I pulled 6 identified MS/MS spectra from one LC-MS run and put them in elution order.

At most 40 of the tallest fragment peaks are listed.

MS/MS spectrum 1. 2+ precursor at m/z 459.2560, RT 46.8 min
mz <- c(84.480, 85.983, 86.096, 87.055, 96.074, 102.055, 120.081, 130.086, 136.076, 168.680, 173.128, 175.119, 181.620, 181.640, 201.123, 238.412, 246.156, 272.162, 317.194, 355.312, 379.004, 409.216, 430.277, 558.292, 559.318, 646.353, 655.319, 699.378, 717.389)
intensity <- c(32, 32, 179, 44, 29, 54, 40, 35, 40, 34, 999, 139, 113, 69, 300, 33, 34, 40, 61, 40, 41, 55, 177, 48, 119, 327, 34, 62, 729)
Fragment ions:
y1 +R	175.119
y2 +A	246.156
y3 +A	317.194
y4 +L	430.277
y5 +E	559.318
y6 +S	646.353
y7 +A	717.389
b2 +SL	201.123
b3 +A	272.162
y7-H2O	699.378
a2	173.128
Imm-L/I	86.096
Imm-E	102.055
Rank 1: SLASELAAR
Match confidence: confident, 99%
Elemental formula: C38H68N12O14
Precursor error: -0.4 ppm
Share of listed intensity explained: 82%
Specificity: one end was not made by the enzyme

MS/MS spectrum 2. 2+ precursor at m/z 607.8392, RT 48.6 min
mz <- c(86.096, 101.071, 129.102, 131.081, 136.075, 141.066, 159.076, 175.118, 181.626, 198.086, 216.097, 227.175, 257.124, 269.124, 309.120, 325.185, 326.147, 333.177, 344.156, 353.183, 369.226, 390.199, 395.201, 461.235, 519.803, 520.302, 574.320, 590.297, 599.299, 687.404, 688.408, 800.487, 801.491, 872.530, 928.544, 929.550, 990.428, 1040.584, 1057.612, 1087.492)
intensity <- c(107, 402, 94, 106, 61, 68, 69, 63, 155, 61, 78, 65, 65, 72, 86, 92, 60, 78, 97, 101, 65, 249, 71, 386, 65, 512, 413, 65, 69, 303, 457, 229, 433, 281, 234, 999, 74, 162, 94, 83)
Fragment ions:
y3 +GEK	333.177
y4 +G	390.199
y5 +A	461.235
y6 +L	574.320
y7 +L	687.404
y8 +L	800.487
y10 +GA	928.544
b2 +AS	159.076
b4 +QG	344.156
y1-H2O	129.102
y11-H2O^2	519.803
b2-H2O	141.066
b3-H2O	269.124
b4-H2O	326.147
a2	131.081
internal SQ-H2O	198.086
internal SQ	216.097
internal LL	227.175
internal QGA	257.124
Imm-L/I	86.096
Imm-Q	101.071
Rank 1: ASQGALLLAGGEK
Match confidence: confident, 99%
Elemental formula: C52H91N15O18
Precursor error: -2.3 ppm
Share of listed intensity explained: 46%
Specificity: one end was not made by the enzyme

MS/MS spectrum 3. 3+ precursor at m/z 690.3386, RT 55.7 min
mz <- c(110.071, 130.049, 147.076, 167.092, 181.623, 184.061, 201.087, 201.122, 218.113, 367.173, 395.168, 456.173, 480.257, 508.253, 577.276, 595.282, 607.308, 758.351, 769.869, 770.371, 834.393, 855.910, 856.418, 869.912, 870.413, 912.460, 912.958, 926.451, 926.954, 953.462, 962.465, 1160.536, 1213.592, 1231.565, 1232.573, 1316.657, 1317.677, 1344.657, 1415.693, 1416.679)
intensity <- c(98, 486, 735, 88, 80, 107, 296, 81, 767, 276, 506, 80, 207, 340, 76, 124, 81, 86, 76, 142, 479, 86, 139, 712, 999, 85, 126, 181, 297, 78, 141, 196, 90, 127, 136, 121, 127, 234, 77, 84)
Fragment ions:
y1 +Q	147.076
y2 +A	218.113
b2 +AE	201.087
b4 +GH	395.168
b5 +I	508.253
b6 +S	595.282
b7 +Y	758.351
b17^2	834.393
b18^2 +A	869.912
b19^2 +I	926.451
y1-NH3	130.049
b6-H2O	577.276
b20-NH3^2	953.462
a4	367.173
a5	480.257
internal IS	201.122
internal PGEGD	456.173
Imm-H	110.071
b18^2 M+1	870.413
b19^2 M+1	926.954
Rank 1: AEGHISYGGALRPGEGDAIAQ
Match confidence: fairly confident, 90%
Elemental formula: C88H137N27O31
Precursor error: -1.6 ppm
Share of listed intensity explained: 75%
Specificity: one end was not made by the enzyme

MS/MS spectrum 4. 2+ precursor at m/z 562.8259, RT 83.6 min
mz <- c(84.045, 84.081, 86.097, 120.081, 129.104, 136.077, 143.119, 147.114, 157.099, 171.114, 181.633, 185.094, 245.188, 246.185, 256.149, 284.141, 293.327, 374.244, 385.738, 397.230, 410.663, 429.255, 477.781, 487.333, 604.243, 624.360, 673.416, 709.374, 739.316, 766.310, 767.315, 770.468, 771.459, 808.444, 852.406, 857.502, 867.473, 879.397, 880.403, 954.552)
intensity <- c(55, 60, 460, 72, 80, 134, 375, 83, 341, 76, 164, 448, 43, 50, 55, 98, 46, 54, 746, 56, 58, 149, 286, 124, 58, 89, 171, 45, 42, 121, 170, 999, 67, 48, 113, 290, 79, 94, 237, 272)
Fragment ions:
y1 +K	147.114
y2 +V	246.185
y3 +Q	374.244
y4 +L	487.333
y5 +W	673.416
y6 +P	770.468
y6^2	385.738
y7 +S	857.502
y7^2	429.255
y8 +P	954.552
y8^2	477.781
b2 +GI	171.114
y1-H2O	129.104
a2	143.119
internal PS-CO	157.099
internal PS	185.094
internal PW-CO	256.149
internal PW	284.141
internal PWL	397.230
internal PWLQV	624.360
internal PSPWLQ	709.374
Imm-Q-NH3	84.045
Imm-K-NH3	84.081
Imm-L/I	86.097
Rank 1: GIPSPWLQVK
Match confidence: confident, 99%
Elemental formula: C54H85N13O13
Precursor error: -1.5 ppm
Share of listed intensity explained: 78%
Specificity: one end was not made by the enzyme

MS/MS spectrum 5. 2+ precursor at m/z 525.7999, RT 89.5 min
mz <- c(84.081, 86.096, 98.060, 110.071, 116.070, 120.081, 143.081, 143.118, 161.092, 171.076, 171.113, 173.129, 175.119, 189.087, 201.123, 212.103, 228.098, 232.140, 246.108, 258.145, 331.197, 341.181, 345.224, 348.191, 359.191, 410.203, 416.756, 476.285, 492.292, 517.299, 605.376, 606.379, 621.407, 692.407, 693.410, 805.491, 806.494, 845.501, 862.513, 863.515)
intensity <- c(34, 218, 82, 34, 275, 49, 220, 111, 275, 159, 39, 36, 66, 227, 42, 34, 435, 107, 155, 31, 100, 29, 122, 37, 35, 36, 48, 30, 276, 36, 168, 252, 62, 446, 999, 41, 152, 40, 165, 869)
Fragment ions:
y1 +R	175.119
y2 +G	232.140
y3 +L	345.224
y4 +F	492.292
y5 +L	605.376
y6 +S	692.407
y7 +L	805.491
y8 +G	862.513
b2 +ST	189.087
b3 +G	246.108
b4 +L	359.191
b2-H2O	171.076
b3-H2O	228.098
b4-H2O	341.181
a2	161.092
a4	331.197
internal GL-CO	143.118
internal GL	171.113
internal LS-CO	173.129
internal LS	201.123
internal GLS	258.145
internal SLF	348.191
Imm-L/I	86.096
Imm-F	120.081
Rank 1: STGLSLFLGR
Match confidence: confident, 99%
Elemental formula: C47H79N13O14
Precursor error: -1.6 ppm
Share of listed intensity explained: 51%
Specificity: one end was not made by the enzyme

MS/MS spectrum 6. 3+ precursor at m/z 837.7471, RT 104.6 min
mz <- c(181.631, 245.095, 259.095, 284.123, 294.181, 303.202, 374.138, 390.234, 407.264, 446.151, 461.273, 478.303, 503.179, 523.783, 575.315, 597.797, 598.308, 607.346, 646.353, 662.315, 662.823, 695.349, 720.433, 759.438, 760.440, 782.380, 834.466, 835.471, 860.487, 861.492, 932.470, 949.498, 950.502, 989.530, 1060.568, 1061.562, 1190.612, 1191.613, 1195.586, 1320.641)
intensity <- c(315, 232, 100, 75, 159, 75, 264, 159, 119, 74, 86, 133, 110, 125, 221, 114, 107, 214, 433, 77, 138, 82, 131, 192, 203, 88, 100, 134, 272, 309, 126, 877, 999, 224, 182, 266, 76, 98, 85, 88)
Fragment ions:
y3 +GVK	303.202
y4 +S	390.234
y5 +A	461.273
y6 +N	575.315
y7 +A	646.353
y8 +I	759.438
y9 +T	860.487
y10 +E	989.530
y11 +A	1060.568
b3 +PPV	294.181
b4 +L	407.264
b5 +A	478.303
b6 +E	607.346
b7 +L	720.433
b8 +N	834.466
b9 +D	949.498
b9-NH3	932.470
internal PM[Oxidation]	245.095
internal EE	259.095
internal PM[Oxidation]E	374.138
internal PM[Oxidation]EE	503.179
b9 M+1	950.502
Rank 1: PPVLAELNDPM[Oxidation]EEAETIANASGVK
Match confidence: confident, 99%
Elemental formula: C107H175N27O40S
Precursor error: -0.6 ppm
Share of listed intensity explained: 69%
Specificity: one end was not made by the enzyme

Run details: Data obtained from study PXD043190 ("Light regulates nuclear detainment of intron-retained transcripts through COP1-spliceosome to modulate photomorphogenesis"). The sample was taken from Arabidopsis thaliana. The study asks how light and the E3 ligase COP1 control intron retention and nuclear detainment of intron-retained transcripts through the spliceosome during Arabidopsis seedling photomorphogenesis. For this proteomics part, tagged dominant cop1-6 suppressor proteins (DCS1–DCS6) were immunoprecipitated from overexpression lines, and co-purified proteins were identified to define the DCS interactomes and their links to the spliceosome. Digested with trypsin. The instrument in this experiment was Orbitrap Fusion; ions were fragmented by HCD.